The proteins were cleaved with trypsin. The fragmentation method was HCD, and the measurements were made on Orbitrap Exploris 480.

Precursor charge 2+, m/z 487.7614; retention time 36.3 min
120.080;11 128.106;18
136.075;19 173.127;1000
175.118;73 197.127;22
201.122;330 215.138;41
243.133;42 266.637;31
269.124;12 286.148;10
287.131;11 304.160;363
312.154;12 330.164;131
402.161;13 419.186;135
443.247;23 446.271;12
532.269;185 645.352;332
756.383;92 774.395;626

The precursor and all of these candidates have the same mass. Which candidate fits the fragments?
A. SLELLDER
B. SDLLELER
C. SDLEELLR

Candidate A. The b and y ions that match come to 10 for A, 2 for B and 1 for C.

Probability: 0.99
Matched peaks: a2 = 173.127 | y1 = 175.118 | b2 = 201.122 | int(LE-CO) = 215.138 | int(LE) = 243.133 | y4++ = 266.637 | y2-H2O = 286.148 | y2-NH3 = 287.131 | y2 = 304.160 | b3-H2O = 312.154 | b3 = 330.164 | y3-NH3 = 402.161 | y3 = 419.186 | b4 = 443.247 | y4 = 532.269 | y5 = 645.352 | y6-H2O = 756.383 | y6 = 774.395